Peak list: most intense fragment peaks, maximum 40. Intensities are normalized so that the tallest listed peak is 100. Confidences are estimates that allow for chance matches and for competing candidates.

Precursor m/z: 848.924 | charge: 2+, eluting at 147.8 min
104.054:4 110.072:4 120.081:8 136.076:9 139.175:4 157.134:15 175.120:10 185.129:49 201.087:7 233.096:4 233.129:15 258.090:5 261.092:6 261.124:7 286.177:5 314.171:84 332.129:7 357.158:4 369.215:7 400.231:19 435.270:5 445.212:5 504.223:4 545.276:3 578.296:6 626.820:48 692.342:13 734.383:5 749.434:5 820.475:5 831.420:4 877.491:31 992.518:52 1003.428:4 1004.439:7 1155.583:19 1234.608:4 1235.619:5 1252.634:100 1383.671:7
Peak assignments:
175.12 → y1 +R
435.27 → y3 +FL
749.43 → y6 +NSI
820.48 → y7 +A
877.49 → y8 +G
992.52 → y9 +N[+0.9840]
1155.58 → y10 +Y
578.30 → y10^2+
1252.63 → y11 +P
626.82 → y11^2+
1383.67 → y12 +M
692.34 → y12^2+
185.13 → b2 +IA
314.17 → b3 +E
445.21 → b4 +M
1235.62 → y11-NH3
157.13 → a2
286.18 → a3
201.09 → internal-AE
233.10 → internal-EM-CO
233.13 → internal-PY-CO
261.09 → internal-EM
261.12 → internal-PY
332.13 → internal-AEM
104.05 → immonium M
120.08 → immonium F
136.08 → immonium Y
Best hit: IAEMPYN[+0.9840]GANSIFLR
Estimated confidence: 99%
PTMs: deamidation on N7 | Protein's organism: Gallus gallus | Residues whose order the peaks leave open: I1-A2, N10-I12, F13-L14

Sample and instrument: Experimental condition: organism: Gallus gallus; fraction: high-pH fraction 7. The peptides result from digestion with trypsin. Run on Q Exactive, fragmented with HCD.